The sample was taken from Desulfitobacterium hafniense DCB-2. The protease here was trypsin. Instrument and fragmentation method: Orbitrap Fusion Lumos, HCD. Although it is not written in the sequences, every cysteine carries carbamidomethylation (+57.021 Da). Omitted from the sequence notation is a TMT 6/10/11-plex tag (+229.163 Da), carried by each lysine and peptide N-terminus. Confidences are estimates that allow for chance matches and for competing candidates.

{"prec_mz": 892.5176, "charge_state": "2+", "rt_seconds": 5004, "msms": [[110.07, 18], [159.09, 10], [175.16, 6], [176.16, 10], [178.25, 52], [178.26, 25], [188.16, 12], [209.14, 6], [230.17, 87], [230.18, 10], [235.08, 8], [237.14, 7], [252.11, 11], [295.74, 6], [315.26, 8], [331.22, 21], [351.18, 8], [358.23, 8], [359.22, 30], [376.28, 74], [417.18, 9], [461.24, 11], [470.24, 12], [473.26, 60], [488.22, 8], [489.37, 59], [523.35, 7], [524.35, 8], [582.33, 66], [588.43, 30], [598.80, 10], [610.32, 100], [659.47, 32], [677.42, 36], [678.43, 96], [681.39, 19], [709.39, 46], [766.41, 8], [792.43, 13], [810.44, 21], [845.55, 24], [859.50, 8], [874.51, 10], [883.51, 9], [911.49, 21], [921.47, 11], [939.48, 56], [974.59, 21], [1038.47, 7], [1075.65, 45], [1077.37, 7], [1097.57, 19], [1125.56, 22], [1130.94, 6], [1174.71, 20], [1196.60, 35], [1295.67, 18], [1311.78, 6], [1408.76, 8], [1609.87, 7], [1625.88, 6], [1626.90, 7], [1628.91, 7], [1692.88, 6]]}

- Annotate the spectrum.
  {"y1": 376.28, "y2": 489.37, "y3": 588.43, "y4": 659.47, "y5": 845.55, "y6": 974.59, "y7": 1075.65, "y8": 1174.71, "y9": 1311.78, "b1": 359.22, "b2": 473.26, "b3": 610.32, "b4": 709.39, "b5": 810.44, "b6": 939.48, "b6^2+": 470.24, "b7": 1125.56, "b8": 1196.60, "b8^2+": 598.80, "b9": 1295.67, "b10": 1408.76, "b5-H2O": 792.43, "b6-H2O": 921.47, "b6-H2O^2+": 461.24, "a1": 331.22, "a3": 582.33, "a4": 681.39, "a6": 911.49, "a7": 1097.57, "precursor-H2O^2+": 883.51, "internal HV-CO": 209.14, "internal HV": 237.14, "internal NH": 252.11, "internal NHV": 351.18, "internal TEW": 417.18, "internal TEWA": 488.22, "imm. H": 110.07, "imm. W": 159.09, "tag ion": 230.17}

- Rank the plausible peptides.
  {"ENHVTEWAVLK": 0.99}

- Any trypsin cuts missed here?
  No.

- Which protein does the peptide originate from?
  Ribonuclease J (rnj, B8FQY7), residues 515 to 525.